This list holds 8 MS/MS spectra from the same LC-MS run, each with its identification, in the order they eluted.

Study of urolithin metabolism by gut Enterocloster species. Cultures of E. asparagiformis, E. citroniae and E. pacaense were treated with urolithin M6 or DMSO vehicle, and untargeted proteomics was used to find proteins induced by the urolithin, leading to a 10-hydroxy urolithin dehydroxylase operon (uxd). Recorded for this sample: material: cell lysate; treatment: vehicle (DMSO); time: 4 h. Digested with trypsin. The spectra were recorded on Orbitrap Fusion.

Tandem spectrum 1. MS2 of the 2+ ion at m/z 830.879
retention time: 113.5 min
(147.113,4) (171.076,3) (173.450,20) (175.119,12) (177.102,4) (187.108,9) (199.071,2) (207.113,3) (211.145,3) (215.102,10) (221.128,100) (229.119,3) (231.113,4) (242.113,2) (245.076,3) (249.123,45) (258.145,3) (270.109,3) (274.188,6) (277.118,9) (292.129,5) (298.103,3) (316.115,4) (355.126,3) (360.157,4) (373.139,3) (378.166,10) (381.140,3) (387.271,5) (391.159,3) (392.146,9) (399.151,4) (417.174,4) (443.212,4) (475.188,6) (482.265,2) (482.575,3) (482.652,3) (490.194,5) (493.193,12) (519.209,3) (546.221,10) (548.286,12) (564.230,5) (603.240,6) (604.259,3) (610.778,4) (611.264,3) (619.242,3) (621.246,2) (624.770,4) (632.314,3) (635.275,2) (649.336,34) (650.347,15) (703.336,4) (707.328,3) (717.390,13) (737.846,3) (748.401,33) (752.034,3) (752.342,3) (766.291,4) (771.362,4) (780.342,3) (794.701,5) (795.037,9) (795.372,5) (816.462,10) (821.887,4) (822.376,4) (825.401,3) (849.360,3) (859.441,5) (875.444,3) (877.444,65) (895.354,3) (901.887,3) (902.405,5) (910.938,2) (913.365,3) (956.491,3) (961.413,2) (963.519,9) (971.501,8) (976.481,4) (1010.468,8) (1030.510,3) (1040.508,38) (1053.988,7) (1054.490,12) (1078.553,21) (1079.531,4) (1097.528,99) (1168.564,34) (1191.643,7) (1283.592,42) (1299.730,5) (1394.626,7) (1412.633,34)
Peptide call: TFEDAGYEVTC[+58.0055]LVR
Confidence: good
Precursor neutral mass: 1659.743 Da
Peak labels: 175.119 is y1; 221.128 is a2; 229.119 is int. EV; 231.113 is b2-H2O; 245.076 is int. ED; 249.123 is b2; 274.188 is y2; 277.118 is int. FE; 292.129 is int. AGY; 298.103 is int. EDA-H2O; 316.115 is int. EDA; 360.157 is b3-H2O; 378.166 is b3; 387.271 is y3; 392.146 is int. FED; 493.193 is b4; 546.221 is b5-H2O; 548.286 is y4; 564.230 is b5; 603.240 is b6-H2O; 621.246 is b6; 649.336 is y5; 748.401 is y6; 859.441 is y7-H2O; 877.444 is y7; 895.354 is b8-H2O; 913.365 is b8; 1040.508 is y8; 1097.528 is y9; 1168.564 is y10; 1283.592 is y11; 1394.626 is y12-H2O; 1412.633 is y12

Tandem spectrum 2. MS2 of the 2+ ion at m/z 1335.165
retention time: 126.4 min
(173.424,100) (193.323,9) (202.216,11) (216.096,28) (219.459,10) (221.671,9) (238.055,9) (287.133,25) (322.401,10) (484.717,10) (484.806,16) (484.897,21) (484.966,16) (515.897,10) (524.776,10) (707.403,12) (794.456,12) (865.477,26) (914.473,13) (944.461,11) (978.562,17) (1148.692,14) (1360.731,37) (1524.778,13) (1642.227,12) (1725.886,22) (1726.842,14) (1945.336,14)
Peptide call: NTAIAGDTTVSDYPDGLLASGNYIIK
Confidence: good
Molecular formula: C117H185N29O42 | Calculated mass: 2668.3232 Da | Share of listed intensity explained: 37% | Precursor neutral mass: 2668.315 Da
Peak labels: 216.096 is b2; 287.133 is b3; 707.403 is y6; 794.456 is y7; 865.477 is y8; 944.461 is b10; 978.562 is y9; 1360.731 is y13; 1725.886 is y16

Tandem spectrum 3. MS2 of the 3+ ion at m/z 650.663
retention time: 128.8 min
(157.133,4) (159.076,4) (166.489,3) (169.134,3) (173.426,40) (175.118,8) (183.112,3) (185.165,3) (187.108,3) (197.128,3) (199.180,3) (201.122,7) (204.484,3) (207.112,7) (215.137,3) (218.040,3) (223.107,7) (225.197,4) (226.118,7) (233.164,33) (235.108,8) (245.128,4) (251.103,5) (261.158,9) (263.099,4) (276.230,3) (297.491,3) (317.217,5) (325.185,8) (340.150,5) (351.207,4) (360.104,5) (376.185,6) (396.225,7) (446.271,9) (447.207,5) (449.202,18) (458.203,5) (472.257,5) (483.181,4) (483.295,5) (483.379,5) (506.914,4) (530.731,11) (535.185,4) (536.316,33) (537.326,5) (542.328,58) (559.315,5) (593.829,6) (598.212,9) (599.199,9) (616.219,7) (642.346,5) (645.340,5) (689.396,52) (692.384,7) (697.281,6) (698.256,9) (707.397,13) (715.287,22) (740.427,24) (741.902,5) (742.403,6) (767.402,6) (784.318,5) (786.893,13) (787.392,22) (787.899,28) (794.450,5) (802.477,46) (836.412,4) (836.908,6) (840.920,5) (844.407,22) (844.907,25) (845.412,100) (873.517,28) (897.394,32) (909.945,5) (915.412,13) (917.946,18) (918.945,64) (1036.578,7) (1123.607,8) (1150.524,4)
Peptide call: IFDC[+58.0055]LNDIRNLETAVR
Confidence: good
Protein: Oxaloacetate decarboxylase alpha subunit (ABID13_002800, A0AA41K5X9) | Precursor neutral mass: 1948.967 Da
Peak labels: 175.118 is y1; 233.164 is a2; 261.158 is b2; 376.185 is b3; 446.271 is y4; 536.316 is y9^2+; 593.829 is y10^2+; 707.397 is y12^2+; 787.899 is y13^2+; 836.412 is y14-H2O^2+; 836.908 is y14-H2O^2+ iso1; 845.412 is y14^2+; 909.945 is y15-H2O^2+; 918.945 is y15^2+

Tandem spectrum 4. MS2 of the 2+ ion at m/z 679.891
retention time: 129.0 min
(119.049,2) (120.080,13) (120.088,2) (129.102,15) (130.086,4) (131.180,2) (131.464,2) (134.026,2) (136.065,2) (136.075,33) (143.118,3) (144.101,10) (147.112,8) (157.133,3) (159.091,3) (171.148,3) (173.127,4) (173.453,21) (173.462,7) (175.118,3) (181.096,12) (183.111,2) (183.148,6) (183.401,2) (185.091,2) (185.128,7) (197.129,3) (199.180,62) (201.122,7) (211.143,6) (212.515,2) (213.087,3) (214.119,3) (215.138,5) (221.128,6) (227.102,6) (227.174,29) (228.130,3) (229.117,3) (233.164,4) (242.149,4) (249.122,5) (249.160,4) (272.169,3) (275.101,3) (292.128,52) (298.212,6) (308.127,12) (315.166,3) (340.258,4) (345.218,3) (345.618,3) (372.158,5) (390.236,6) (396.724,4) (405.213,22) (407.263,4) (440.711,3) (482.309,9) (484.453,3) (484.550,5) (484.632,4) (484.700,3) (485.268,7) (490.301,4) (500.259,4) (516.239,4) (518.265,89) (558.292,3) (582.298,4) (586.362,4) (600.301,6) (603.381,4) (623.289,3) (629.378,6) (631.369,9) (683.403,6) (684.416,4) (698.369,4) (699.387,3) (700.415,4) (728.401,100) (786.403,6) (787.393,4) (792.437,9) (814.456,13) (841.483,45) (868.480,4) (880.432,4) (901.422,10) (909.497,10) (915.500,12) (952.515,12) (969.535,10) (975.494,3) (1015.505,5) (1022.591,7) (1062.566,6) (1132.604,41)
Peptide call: LIYQLPIPLC[+58.0055]K
Confidence: good
Precursor neutral mass: 1357.767 Da
Peak labels: 129.102 is y1-H2O; 130.086 is y1-NH3; 136.075 is imm. Y; 147.112 is y1; 183.148 is int. LP-CO; 199.180 is a2; 211.143 is int. LP; 227.174 is b2; 242.149 is int. QL; 292.128 is int. YQ; 308.127 is y2; 372.158 is int. PLC[+58.0055]; 390.236 is b3; 405.213 is int. IYQ; 485.268 is y8^2+; 518.265 is y4; 558.292 is y9-NH3^2+; 603.381 is a5; 631.369 is b5; 728.401 is y6; 841.483 is y7; 952.515 is y8-NH3; 969.535 is y8; 1132.604 is y9

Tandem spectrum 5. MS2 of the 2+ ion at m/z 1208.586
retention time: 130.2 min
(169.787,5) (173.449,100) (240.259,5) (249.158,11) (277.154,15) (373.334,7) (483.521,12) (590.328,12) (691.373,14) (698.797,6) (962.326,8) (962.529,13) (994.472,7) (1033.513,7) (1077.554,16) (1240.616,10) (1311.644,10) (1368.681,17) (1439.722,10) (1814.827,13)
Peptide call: YLINVDGSDAGAYDGTITSGWIK
Confidence: good
Molecular formula: C108H162N26O37 | Calculated mass: 2415.1594 Da | Share of listed intensity explained: 43% | Protein: Choline-binding protein (GPL26_29640, A0AA41FL10) | Precursor neutral mass: 2415.157 Da
Peak labels: 249.158 is a2; 277.154 is b2; 590.328 is y5; 691.373 is y6; 962.529 is y9; 1077.554 is y10; 1240.616 is y11; 1311.644 is y12; 1368.681 is y13; 1439.722 is y14

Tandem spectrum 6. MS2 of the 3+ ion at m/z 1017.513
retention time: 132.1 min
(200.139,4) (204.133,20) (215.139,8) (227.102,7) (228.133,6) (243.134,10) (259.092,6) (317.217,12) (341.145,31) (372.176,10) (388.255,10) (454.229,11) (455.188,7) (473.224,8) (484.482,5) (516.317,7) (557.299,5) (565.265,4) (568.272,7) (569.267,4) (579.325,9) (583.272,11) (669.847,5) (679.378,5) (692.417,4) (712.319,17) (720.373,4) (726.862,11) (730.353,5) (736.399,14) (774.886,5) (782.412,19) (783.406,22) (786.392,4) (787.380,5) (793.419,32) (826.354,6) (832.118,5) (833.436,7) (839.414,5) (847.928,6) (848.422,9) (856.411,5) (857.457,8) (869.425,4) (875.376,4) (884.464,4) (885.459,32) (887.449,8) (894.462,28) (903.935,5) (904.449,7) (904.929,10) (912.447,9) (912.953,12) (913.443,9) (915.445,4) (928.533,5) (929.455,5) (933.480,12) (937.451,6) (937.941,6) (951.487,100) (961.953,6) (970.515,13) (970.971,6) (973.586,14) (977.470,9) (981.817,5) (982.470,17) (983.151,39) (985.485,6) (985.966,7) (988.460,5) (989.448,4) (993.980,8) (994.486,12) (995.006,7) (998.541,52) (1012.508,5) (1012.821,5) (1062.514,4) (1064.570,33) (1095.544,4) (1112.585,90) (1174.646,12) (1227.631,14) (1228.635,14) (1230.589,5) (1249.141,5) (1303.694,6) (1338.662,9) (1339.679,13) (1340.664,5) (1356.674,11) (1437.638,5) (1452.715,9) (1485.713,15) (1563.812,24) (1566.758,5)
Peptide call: IALRNC[+58.0055]GVINPENIEEYIGTGGYQALGK
Confidence: good
Precursor neutral mass: 3049.517 Da
Peak labels: 200.139 is int. IN-CO; 204.133 is y2; 215.139 is int. IE-CO; 227.102 is int. PE; 228.133 is int. IN; 243.134 is int. IE; 259.092 is int. EE; 317.217 is y3; 341.145 is int. NPE; 372.176 is int. IEE; 388.255 is y4; 454.229 is int. INPE; 455.188 is int. NPEN; 516.317 is y5; 583.272 is int. PENIE; 669.847 is b12^2+; 679.378 is y6; 726.862 is b13^2+; 736.399 is y7; 774.886 is b14-NH3^2+; 783.406 is b14^2+; 786.392 is b7; 793.419 is y8; 839.414 is b15-NH3^2+; 847.928 is b15^2+; 848.422 is b15^2+ iso1; 885.459 is b8; 894.462 is y9; 903.935 is b16-NH3^2+; 912.447 is b16^2+; 912.953 is b16^2+ iso1; 933.480 is y10-H2O; 951.487 is y10; 993.980 is b17^2+; 994.486 is b17^2+ iso1; 998.541 is b9; 1064.570 is y11; 1112.585 is b10; 1227.631 is y12; 1228.635 is y12 iso1; 1356.674 is y13; 1452.715 is b13; 1485.713 is y14

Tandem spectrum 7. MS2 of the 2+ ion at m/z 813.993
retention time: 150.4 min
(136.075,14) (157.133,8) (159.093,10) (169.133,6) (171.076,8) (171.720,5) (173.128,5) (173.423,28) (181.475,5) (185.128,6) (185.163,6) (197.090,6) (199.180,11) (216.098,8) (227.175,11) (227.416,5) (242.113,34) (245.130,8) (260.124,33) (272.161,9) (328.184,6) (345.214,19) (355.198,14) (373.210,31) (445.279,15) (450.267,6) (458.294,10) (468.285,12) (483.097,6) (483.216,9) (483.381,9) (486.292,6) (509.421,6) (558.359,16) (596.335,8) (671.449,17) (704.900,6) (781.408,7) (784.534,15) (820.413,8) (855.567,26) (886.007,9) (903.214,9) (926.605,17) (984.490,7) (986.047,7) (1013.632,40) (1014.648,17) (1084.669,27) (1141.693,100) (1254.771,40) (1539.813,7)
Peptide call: TSALLGASAALLLNAIK
Confidence: firm
Molecular formula: C73H131N19O22 | Calculated mass: 1625.9716 Da | Share of listed intensity explained: 71% | Precursor neutral mass: 1625.971 Da
Peak labels: 157.133 is int. AL-CO; 171.076 is b2-H2O; 185.128 is int. AL; 199.180 is int. LL-CO; 216.098 is int. GAS; 227.175 is int. LL; 242.113 is b3-H2O; 260.124 is b3; 272.161 is int. SAL; 345.214 is a4; 355.198 is b4-H2O; 373.210 is b4; 445.279 is y4; 458.294 is a5; 468.285 is b5-H2O; 486.292 is b5; 558.359 is y5; 596.335 is b7-H2O; 671.449 is y6; 784.534 is y7; 855.567 is y8; 926.605 is y9; 1013.632 is y10; 1084.669 is y11; 1141.693 is y12; 1254.771 is y13

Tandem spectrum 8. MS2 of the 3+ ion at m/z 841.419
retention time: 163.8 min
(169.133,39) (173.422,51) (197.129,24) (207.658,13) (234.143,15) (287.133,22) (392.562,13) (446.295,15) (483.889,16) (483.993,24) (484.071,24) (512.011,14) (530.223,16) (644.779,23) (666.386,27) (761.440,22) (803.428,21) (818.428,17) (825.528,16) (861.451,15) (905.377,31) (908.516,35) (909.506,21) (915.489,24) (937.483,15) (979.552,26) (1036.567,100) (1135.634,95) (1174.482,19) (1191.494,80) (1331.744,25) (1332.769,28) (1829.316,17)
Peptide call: C[+58.0055]GGSDGLSGITANPVVGAFSDLLVSK
Confidence: good
Precursor neutral mass: 2521.235 Da
Peak labels: 169.133 is int. PV-CO; 197.129 is int. PV; 234.143 is y2; 287.133 is int. TAN; 446.295 is y4; 666.386 is y13^2+; 761.440 is y7; 905.377 is b10; 908.516 is y8; 979.552 is y9; 1036.567 is y10; 1135.634 is y11; 1174.482 is b13-NH3; 1191.494 is b13; 1331.744 is y13